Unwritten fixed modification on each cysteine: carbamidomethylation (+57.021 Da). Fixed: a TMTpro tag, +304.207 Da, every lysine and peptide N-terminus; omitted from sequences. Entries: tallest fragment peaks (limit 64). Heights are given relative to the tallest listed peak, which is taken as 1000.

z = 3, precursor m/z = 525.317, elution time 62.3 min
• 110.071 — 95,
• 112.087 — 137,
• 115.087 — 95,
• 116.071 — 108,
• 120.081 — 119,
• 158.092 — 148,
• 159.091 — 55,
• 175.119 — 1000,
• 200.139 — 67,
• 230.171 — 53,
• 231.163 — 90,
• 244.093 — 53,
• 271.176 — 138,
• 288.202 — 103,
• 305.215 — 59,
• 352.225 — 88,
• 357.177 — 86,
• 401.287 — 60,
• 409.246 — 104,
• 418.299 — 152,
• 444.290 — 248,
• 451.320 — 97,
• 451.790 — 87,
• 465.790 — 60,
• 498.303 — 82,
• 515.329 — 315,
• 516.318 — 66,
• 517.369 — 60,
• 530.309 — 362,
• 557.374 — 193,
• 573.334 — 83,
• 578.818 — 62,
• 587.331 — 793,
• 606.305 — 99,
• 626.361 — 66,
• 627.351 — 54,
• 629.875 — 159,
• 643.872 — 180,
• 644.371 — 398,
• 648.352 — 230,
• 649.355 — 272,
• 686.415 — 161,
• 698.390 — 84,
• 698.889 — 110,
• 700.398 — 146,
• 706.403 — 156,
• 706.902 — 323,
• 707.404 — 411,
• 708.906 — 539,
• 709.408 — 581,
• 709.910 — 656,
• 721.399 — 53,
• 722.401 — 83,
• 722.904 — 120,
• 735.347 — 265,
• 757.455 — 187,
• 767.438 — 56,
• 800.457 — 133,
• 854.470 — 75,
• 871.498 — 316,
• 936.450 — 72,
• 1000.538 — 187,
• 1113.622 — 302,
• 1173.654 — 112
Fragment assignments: 175.119 (y1), 288.202 (y2), 401.287 (y3), 515.329 (y4), 644.371 (y5), 757.455 (y6), 871.498 (y7), 1000.538 (y8), 1113.622 (y9), 231.163 (b1(2+)), 352.225 (b3(2+)), 409.246 (b4(2+)), 465.790 (b5(2+)), 530.309 (b6(2+)), 1173.654 (b7), 587.331 (b7(2+)), 643.872 (b8(2+)), 158.092 (y1-NH3), 271.176 (y2-NH3), 498.303 (y4-NH3), 626.361 (y5-H2O), 627.351 (y5-NH3), 854.470 (y7-NH3), 557.374 (b2-NH3), 686.415 (b3-NH3), 800.457 (b4-NH3), 578.818 (b7-NH3(2+)), 244.093 (internal-EN), 357.177 (internal-LEN), 112.087 (Imm-R-NH3), 305.215 (whole tag)
Possible peptides:
- RLENLENLLR - 0.99
Elemental formula: C62[13C]7H121N19[15N]2O20
Intensity explained: 51%
Bond coverage: 9 of 9
Stretches of unproven order: none

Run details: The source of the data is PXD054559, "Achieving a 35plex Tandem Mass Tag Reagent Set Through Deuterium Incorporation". Taxon: Homo sapiens. Protease for the digest: trypsin. Fragmented by HCD.